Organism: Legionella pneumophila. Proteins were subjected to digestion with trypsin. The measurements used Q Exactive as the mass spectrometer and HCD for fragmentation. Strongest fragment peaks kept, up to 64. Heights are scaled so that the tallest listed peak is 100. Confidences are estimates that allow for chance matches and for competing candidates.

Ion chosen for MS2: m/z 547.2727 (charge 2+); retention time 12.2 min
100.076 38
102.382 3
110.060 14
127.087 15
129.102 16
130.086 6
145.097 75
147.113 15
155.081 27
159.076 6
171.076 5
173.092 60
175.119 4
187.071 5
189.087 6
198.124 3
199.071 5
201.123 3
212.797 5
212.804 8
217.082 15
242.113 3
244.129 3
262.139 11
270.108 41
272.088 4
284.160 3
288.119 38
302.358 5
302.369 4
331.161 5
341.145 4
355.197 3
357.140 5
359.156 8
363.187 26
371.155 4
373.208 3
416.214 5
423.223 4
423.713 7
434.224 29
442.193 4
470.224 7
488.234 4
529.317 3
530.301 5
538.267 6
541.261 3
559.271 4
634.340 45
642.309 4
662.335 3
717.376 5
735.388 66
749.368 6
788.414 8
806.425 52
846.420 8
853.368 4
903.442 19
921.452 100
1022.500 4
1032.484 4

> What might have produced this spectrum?
ATDATSLATDK [99%]

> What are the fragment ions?
129.10 is y1-H2O, 130.09 is y1-NH3, 145.10 is a2, 147.11 is y1, 155.08 is b2-H2O, 159.08 is internal DA-CO, 171.08 is internal TS-H2O, 173.09 is b2, 187.07 is internal DA, 189.09 is internal TS, 199.07 is internal TD-H2O, 201.12 is internal SL, 217.08 is internal TD, 244.13 is y2-H2O, 262.14 is y2, 270.11 is b3-H2O, 288.12 is b3, 331.16 is a4, 341.15 is b4-H2O, 359.16 is b4, 363.19 is y3, 373.21 is internal ATSL, 416.21 is y4-H2O, 434.22 is y4, 442.19 is b5-H2O, 538.27 is precursor-H2O²⁺, 634.34 is y6, 642.31 is b7-H2O, 717.38 is y7-H2O, 735.39 is y7, 788.41 is y8-H2O, 806.43 is y8, 903.44 is y9-H2O, 921.45 is y9, 1022.50 is y10

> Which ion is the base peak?
m/z 921.452: y9, the last 9 residues (DATSLATDK), charge 1+.

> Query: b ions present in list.
b2, b3 and b4.